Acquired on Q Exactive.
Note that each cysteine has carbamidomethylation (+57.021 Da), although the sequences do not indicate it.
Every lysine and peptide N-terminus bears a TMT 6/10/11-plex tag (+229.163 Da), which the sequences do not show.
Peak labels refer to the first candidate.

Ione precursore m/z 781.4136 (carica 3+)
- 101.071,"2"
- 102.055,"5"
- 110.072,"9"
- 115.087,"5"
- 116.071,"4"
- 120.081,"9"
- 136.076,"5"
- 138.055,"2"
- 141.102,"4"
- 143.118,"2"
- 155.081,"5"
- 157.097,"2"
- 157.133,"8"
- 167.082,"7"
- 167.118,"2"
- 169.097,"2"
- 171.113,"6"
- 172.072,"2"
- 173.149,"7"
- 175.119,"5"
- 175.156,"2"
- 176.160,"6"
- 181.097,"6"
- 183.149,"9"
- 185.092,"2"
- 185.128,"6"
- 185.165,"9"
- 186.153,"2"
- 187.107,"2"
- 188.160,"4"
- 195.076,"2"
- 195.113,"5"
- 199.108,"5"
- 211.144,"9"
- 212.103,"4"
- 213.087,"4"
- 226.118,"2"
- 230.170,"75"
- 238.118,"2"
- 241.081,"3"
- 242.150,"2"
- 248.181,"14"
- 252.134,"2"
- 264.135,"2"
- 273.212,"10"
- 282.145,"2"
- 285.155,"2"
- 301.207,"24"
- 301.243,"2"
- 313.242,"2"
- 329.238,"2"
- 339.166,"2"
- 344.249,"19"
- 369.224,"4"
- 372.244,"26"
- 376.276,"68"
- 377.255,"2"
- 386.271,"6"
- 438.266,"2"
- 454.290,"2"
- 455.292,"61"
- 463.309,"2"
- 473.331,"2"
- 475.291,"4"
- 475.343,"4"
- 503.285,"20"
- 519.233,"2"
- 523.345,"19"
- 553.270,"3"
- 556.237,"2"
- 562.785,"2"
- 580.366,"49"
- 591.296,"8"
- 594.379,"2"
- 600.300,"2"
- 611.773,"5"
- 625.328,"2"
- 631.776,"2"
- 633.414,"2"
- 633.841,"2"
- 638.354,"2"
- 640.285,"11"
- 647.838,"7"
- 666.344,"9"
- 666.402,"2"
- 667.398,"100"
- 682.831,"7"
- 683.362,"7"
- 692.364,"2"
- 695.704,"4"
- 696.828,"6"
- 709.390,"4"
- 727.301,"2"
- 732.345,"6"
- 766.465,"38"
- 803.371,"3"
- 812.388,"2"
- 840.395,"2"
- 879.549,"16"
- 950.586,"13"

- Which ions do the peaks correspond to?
  102.055 is immonium E, 120.081 is immonium F, 143.118 is int. GL-CO, 155.081 is int. PG, 157.133 is int. LA-CO, 169.097 is int. VS-H2O, 171.113 is int. GL, 172.072 is int. NG, 185.128 is int. LA, 187.107 is int. VS, 212.103 is int. PGG, 230.170 is intact tag, 242.150 is int. GLA, 285.155 is int. NGL, 376.276 is y(1), 386.271 is b(1), 455.292 is b(2)-H3PO4, 519.233 is b(8)²⁺, 523.345 is y(2), 553.270 is b(2), 562.785 is b(10)-H3PO4²⁺, 580.366 is y(3), 591.296 is b(11)-H3PO4²⁺, 611.773 is b(10)²⁺, 631.776 is b(11)-NH3²⁺, 640.285 is b(11)²⁺, 647.838 is b(12)-H3PO4²⁺, 667.398 is y(4), 683.362 is b(13)-H3PO4²⁺, 696.828 is b(12)²⁺, 732.345 is b(13)²⁺, 766.465 is y(5), 803.371 is b(6)-H2O, 879.549 is y(6), 950.586 is y(7)

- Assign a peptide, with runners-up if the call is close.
  RS(+79.97)PGGGSEANGLALVSGFK (0.90); or RSPGGGS(+79.97)EANGLALVSGFK (0.10)
The doubt is over which residue is modified.

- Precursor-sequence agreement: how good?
  Theoretical m/z = 781.4138, thus error = -0.3 ppm.